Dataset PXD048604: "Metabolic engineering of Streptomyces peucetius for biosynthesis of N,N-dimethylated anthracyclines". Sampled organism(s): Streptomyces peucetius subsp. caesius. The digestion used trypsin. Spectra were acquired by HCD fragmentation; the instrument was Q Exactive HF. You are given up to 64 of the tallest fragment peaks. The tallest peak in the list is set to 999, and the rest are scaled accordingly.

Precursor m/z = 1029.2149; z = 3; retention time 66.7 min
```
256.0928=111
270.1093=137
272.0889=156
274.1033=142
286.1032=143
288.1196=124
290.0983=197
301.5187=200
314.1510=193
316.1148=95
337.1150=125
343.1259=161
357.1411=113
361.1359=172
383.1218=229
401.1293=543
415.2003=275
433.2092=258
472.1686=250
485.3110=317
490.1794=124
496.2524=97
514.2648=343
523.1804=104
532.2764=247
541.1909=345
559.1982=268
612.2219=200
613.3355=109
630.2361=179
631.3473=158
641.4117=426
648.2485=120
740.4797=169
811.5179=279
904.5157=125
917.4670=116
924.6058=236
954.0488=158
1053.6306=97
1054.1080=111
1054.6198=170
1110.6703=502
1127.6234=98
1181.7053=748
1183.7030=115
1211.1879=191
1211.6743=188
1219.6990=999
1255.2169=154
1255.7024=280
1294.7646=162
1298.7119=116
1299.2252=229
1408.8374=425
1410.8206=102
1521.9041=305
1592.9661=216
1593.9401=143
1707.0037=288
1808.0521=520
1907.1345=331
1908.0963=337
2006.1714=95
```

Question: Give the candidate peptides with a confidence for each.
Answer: ESSDASAPSFTVVTNALNIAGELAVRPQIK (99%)

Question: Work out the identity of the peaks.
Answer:
- 256.0928: internal-SDA-18
- 272.0889: internal-SSD-18
- 274.1033: internal-SDA
- 286.1032: b(3)-18
- 290.0983: internal-SSD
- 361.1359: internal-SSDA
- 401.1293: b(4)-18
- 433.2092: internal-PSFT
- 472.1686: b(5)-18
- 485.3110: y(4)
- 490.1794: b(5)
- 532.2764: internal-PSFTV
- 559.1982: b(6)-18
- 630.2361: b(7)-18
- 631.3473: internal-PSFTVV
- 641.4117: y(5)
- 648.2485: b(7)
- 740.4797: y(6)
- 811.5179: y(7)
- 904.5157: y(17)^2
- 924.6058: y(8)
- 954.0488: y(18)^2
- 1053.6306: y(9)
- 1054.1080: y(20)^2
- 1110.6703: y(10)
- 1181.7053: y(11)
- 1211.1879: y(23)-17^2
- 1219.6990: y(23)^2
- 1255.2169: y(24)^2
- 1294.7646: y(12)
- 1298.7119: y(25)^2
- 1408.8374: y(13)
- 1521.9041: y(14)
- 1592.9661: y(15)
- 1707.0037: y(16)
- 1808.0521: y(17)
- 1907.1345: y(18)
- 2006.1714: y(19)

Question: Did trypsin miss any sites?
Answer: No missed sites.

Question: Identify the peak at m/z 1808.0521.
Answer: Ion: y(17). m/z: 1808.0521. Corresponds to the last 17 residues (TNALNIAGELAVRPQIK), charge 1+.

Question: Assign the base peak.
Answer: The peak at m/z 1219.6990 belongs to y(23)^2, i.e. the last 23 residues (PSFTVVTNALNIAGELAVRPQIK), charge 2+.

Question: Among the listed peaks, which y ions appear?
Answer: y4, y5, y6, y7, y8, y9, y10, y11, y12, y13, y14, y15, y16, y17, y18, y19, y20, y23, y24 and y25.